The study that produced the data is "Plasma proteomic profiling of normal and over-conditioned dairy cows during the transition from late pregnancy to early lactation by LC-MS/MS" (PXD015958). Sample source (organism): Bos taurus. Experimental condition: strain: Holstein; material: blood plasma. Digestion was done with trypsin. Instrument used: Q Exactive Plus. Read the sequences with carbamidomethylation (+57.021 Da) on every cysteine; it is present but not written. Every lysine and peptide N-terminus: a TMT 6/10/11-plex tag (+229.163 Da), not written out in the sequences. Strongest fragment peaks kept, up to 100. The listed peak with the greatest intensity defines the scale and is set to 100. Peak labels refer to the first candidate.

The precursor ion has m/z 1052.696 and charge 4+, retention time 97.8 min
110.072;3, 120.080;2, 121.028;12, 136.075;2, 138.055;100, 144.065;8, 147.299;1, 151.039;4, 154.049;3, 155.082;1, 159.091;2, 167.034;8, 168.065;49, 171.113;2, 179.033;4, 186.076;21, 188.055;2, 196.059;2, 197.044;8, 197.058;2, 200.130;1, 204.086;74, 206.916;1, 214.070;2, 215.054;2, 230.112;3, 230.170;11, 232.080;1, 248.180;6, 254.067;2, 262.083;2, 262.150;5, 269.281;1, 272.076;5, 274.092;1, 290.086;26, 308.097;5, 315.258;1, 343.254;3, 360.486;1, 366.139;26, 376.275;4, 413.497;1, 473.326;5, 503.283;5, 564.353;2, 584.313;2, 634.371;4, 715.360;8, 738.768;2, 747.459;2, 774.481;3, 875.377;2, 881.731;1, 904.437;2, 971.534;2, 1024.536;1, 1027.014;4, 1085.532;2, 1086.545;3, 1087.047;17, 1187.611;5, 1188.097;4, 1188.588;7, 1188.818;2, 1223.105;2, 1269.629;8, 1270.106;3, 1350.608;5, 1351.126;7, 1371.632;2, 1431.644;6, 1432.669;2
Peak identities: {"262.150": "y2 +SR", "343.254": "b1 +L", "503.283": "b2 +C", "715.360": "b4 +PD", "1085.532": "b7 +CPL", "1269.629": "b9 +LA", "315.258": "a1", "138.055": "HexNAc fragment", "144.065": "HexNAc fragment", "168.065": "HexNAc-2H2O", "186.076": "HexNAc-H2O", "204.086": "HexNAc", "290.086": "NeuGc-H2O", "308.097": "NeuGc", "366.139": "HexHexNAc", "1087.047": "Y1 2+", "1188.588": "Y2 2+", "1431.644": "Y5 2+", "230.170": "tag ion", "1086.545": "b7 M+1"}
Top candidate: LCPDCPLLAPLN[Glycan:HexNAc4Hex5NeuGc2]DSR isolated at M+1 [highly likely, 90%]
Chemical formula: C165[13C]4H277N28[15N]O89S2
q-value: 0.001
Stretches of unproven order: P3-D4, C5-L7, L8-A9, P10-D13, S14-R15